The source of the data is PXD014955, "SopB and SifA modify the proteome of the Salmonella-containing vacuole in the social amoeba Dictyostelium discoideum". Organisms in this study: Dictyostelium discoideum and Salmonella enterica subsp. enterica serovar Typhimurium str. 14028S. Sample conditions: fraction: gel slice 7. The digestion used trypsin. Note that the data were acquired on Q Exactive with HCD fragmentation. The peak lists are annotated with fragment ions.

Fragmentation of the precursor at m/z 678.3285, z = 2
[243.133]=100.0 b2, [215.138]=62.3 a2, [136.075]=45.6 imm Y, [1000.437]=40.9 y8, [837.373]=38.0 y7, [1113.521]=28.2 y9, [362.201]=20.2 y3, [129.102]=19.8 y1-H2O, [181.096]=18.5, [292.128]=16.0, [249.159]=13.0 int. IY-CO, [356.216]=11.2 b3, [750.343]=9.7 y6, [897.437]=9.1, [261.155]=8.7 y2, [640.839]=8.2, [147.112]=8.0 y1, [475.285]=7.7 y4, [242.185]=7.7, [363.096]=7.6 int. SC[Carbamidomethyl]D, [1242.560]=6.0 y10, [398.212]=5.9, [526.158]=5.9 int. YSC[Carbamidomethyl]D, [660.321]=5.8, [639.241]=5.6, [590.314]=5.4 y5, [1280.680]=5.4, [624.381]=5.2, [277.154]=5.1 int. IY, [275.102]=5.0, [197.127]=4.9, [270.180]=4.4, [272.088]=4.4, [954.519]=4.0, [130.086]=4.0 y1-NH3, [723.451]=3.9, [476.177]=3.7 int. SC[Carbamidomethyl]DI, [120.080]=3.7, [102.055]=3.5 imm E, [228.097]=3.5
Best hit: IEIYSC[Carbamidomethyl]DITNK (confidence 99%)
Mods: carbamidomethylation on C6
Formula: C58H94N14O21S
Matched intensity: 79%
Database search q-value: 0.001
Protein: 3-ketodihydrosphingosine reductase (ksrA-1, Q556J2)
Residues: 94-104
Protein's organism: Dictyostelium discoideum
Precursor neutral mass: 1354.642 Da